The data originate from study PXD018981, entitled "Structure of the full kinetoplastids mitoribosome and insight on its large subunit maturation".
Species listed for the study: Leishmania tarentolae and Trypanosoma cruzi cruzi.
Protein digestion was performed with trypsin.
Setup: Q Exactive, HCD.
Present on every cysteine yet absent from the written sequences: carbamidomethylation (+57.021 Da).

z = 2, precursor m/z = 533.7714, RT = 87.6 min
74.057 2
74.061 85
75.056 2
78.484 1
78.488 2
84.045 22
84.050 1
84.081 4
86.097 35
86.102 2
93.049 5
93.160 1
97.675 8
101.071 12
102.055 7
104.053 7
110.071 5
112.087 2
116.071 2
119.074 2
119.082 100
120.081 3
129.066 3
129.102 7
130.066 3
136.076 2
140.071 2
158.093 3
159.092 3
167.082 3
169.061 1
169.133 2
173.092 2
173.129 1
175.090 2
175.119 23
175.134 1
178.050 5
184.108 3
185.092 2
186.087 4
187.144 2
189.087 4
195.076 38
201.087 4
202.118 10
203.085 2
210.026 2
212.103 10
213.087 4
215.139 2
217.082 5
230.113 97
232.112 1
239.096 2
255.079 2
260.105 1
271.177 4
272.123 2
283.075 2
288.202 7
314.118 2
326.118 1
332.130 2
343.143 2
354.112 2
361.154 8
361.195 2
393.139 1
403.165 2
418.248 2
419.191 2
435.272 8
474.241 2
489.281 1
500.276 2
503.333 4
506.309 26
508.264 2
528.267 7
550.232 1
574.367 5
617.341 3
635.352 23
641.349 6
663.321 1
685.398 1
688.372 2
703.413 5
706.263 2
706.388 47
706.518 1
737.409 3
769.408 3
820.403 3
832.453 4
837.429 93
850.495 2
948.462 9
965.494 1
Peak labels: 175.119 (y1 +R), 288.202 (y2 +L), 435.272 (y3 +F), 506.309 (y4 +A), 635.352 (y5 +E), 706.388 (y6 +A), 837.429 (y7 +M), 965.494 (y8 +Q), 230.113 (b2 +TQ), 361.154 (b3 +M), 158.093 (y1-NH3), 271.177 (y2-NH3), 418.248 (y3-NH3), 489.281 (y4-NH3), 617.341 (y5-H2O), 688.372 (y6-H2O), 820.403 (y7-NH3), 948.462 (y8-NH3), 474.241 (y8-H2O++), 212.103 (b2-H2O), 213.087 (b2-NH3), 343.143 (b3-H2O), 74.061 (a1), 202.118 (a2), 173.092 (int. AE-CO), 175.090 (int. MA-CO), 201.087 (int. AE), 203.085 (int. MA), 232.112 (int. QM-CO), 260.105 (int. QM), 272.123 (int. AEA), 314.118 (int. MAE-H2O), 332.130 (int. MAE), 403.165 (int. MAEA), 419.191 (int. AEAF), 84.045 (imm E-H2O), 86.097 (imm L/I), 101.071 (imm Q), 102.055 (imm E), 104.053 (imm M), 112.087 (imm R-NH3), 120.081 (imm F)
Call: TQMAEAFLR
How sure: 99%
Chemical formula: C46H75N13O14S; Mass error: +0.5 ppm; Intensity explained: 67%; Bond coverage: 8 of 8; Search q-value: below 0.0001; Precursor neutral mass: 1065.528 Da
Probable second peptide in the scan: NRAWLQEEASKLR (3+, m/z 534.29): 503.333 (y4), 528.267 (b4), 574.367 (y5), 641.349 (b5), 703.413 (y6), 769.408 (b6), 832.453 (y7)